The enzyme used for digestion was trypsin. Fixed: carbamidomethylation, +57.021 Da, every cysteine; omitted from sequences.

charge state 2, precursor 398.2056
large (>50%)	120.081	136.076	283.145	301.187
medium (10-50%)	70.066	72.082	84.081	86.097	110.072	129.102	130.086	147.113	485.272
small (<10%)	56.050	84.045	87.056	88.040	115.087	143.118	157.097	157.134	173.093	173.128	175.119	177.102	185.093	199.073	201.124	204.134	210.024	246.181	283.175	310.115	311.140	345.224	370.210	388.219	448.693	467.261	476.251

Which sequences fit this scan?
FYPSPGK
Match confidence: almost certain, 99%

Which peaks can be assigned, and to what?
147.113	y1+
204.134	y2+
301.187	y3+
388.219	y4+
485.272	y5+
311.140	b2+
129.102	y1-H2O+
130.086	y1-NH3+
283.175	y3-H2O+
370.210	y4-H2O+
467.261	y5-H2O+
283.145	a2+
157.097	int(PS-CO)
185.093	int(PS)
70.066	imm. P
84.081	imm. K-NH3
120.081	imm. F
136.076	imm. Y

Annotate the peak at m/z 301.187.
Peak m/z 301.187 -> y3+: the last 3 residues (PGK), charge 1+.